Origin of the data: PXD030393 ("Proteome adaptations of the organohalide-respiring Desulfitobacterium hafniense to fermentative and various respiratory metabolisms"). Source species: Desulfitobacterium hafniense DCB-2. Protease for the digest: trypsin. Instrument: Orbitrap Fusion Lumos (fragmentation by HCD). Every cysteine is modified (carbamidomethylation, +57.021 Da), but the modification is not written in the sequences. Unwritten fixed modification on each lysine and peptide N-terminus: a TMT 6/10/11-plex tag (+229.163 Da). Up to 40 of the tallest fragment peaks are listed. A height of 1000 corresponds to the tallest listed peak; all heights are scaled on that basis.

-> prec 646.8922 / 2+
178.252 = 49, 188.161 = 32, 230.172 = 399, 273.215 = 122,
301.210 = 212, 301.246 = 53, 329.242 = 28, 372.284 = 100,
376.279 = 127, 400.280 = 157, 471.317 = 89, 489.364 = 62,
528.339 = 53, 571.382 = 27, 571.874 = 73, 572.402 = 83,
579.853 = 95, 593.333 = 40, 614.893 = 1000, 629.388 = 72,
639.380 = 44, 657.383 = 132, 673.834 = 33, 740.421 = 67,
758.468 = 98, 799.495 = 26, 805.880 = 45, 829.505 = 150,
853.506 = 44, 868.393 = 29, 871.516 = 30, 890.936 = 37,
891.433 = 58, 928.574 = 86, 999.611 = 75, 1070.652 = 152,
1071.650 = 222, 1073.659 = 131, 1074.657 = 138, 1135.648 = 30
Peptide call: AVAGEM[Oxidation]LK [99%]
PTMs: oxidation on M6
Theoretical neutral mass: 1291.7576 Da
Matched intensity: 68%
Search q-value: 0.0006
Protein match: Cell envelope-related transcriptional attenuator (Dhaf_4100, B8FTL7)
Order not fixed by the main ion series: none
Fragment assignments: 614.893 = parent-CH4SO^2; 230.172 = tag ion; 301.210 = b1; 400.280 = b2; 829.505 = y6-CH4SO; 657.383 = b5; 376.279 = y1; 273.215 = a1; 372.284 = a2; 758.468 = y5-CH4SO; 471.317 = b3; 928.574 = y7-CH4SO; 572.402 = y3-CH4SO; 629.388 = a5; 740.421 = b6-CH4SO; 489.364 = y2; 528.339 = b4; 853.506 = b7-CH4SO